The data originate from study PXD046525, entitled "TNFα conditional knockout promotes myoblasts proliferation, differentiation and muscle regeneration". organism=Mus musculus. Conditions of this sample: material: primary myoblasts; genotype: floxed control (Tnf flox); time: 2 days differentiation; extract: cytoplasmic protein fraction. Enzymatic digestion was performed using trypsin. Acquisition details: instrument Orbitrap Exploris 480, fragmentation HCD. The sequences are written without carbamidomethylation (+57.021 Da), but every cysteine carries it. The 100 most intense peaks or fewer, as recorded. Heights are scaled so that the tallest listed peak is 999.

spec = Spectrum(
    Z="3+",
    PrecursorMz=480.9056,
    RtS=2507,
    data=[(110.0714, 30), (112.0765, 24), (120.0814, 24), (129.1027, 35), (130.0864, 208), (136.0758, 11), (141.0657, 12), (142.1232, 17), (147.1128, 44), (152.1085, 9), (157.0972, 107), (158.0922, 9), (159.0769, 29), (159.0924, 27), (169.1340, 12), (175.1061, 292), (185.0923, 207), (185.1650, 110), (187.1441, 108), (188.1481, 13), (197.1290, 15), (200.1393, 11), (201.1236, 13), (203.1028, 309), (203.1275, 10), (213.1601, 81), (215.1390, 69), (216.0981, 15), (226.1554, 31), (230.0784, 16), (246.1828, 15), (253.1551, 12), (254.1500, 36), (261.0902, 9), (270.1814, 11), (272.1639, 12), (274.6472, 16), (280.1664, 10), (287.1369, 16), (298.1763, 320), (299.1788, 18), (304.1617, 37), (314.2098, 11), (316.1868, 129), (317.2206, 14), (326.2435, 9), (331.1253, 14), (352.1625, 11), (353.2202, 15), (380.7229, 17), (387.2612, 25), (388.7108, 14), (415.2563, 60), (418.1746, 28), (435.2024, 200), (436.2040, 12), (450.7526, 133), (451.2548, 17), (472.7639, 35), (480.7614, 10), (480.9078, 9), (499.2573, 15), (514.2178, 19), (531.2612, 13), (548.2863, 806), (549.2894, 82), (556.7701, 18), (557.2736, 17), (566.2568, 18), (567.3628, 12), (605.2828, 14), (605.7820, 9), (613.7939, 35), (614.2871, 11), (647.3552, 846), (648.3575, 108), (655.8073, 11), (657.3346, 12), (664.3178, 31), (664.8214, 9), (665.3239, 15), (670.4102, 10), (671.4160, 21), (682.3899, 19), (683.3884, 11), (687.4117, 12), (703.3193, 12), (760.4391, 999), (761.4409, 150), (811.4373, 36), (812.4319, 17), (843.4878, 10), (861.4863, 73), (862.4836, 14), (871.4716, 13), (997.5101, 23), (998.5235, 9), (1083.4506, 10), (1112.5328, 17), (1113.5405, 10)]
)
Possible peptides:
  LTNDWEDHLAVK (high, 90%)
Chemical formula: C64H97N17O21
Calculated monoisotopic mass: 1439.7045 Da
Precursor mass error: -6.6 ppm
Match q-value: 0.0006
Source protein: Heat shock protein HSP 90-beta (Hsp90ab1, P11499)
Taxon: Mus musculus
Measured neutral mass: 1439.695 Da
Termini: one end was not made by the enzyme
Peak identities:
130.0864 → y1-NH3
187.1441 → a2
215.1390 → b2
147.1128 → y1
811.4373 → y7
613.7939 → y10++
129.1027 → y1-H2O
664.3178 → y11++
110.0714 → Imm-H
159.0924 → Imm-W
997.5101 → y8
682.3899 → y6
556.7701 → y9++
1112.5328 → y9
557.2736 → y9++ isotope
499.2573 → y8++
246.1828 → y2
197.1290 → b2-H2O
605.2828 → y10-NH3++
317.2206 → y3
188.1481 → a2 isotope
567.3628 → y5
683.3884 → y6 isotope
655.8073 → y11-NH3++
1113.5405 → y9 isotope
480.9078 → parent+++
605.7820 → y10-NH3++ isotope
664.8214 → y11++ isotope